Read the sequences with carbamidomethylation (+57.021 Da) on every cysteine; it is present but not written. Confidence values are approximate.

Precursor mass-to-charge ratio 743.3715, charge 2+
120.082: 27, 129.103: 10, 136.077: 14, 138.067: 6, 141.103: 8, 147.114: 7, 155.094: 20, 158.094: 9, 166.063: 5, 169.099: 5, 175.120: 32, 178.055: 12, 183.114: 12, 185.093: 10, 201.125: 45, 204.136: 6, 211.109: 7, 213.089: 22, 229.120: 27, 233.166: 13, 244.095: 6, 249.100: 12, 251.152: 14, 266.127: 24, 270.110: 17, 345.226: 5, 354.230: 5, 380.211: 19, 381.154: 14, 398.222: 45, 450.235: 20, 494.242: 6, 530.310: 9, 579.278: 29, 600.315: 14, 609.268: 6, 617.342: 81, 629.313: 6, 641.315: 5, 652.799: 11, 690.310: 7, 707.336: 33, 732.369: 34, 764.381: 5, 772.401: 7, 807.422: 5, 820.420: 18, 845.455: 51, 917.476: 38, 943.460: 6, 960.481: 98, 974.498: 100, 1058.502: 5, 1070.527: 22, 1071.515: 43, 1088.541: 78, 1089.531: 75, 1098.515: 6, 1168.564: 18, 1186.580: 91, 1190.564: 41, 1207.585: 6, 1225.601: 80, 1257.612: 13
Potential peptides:
- FLHQDIDSGQGIR [very likely]
Mods: none
Backbone bonds with an ion: 9 of 12
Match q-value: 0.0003
Protein match: Cation-independent mannose-6-phosphate receptor (IGF2R, P11717)
Position in protein: 1053-1065
Organism: Homo sapiens
Observed mass: 1484.728 Da
Peak annotations:
  175.120 y1
  345.226 y3
  530.310 y5
  617.342 y6
  732.369 y7
  845.455 y8
  960.481 y9
  1088.541 y10
  1225.601 y11
  398.222 b3
  641.315 b5
  158.094 y1-17
  600.315 y6-17
  943.460 y9-17
  1070.527 y10-18
  1071.515 y10-17
  1207.585 y11-18
  380.211 b3-18
  233.166 a2
  201.125 DI-28 internal
  229.120 DI internal
  244.095 QD internal
  251.152 LH internal
  266.127 HQ internal
  381.154 HQD internal
  494.242 LHQD internal
  120.082 immonium F

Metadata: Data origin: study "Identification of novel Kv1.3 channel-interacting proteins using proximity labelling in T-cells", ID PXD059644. Species of origin: Homo sapiens. Experimental condition: strain: Jurkat clone E6-1; material: cells; medium: RPMI-1640 with 10% FBS. Proteolysis was carried out with trypsin. Recorded on Q Exactive. Note that fragments of known charge are reported as if singly charged.